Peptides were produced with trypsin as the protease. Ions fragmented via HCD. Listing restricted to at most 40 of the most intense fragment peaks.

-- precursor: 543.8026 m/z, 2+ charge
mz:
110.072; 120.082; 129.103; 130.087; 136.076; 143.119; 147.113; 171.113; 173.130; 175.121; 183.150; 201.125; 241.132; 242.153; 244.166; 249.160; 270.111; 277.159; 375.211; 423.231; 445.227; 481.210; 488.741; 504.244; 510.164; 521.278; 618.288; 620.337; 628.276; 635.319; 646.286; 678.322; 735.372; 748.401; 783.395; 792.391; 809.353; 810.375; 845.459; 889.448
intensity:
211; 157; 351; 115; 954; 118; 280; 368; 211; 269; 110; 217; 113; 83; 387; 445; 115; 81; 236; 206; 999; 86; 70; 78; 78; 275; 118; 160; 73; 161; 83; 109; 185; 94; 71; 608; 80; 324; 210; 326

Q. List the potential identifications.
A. IGAPLNPNYK (confidence 0.99)

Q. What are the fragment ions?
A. 147.113 y1, 521.278 y4, 635.319 y5, 748.401 y6, 845.459 y7, 423.231 y7++, 171.113 b2, 242.153 b3, 129.103 y1-H2O, 130.087 y1-NH3, 504.244 y4-NH3, 618.288 y5-NH3, 143.119 a2, 136.076 imm(Y)

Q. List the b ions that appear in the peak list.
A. b2 and b3.

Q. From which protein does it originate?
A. Oxalate--CoA ligase (PCS60, P38137), residues 88 to 97.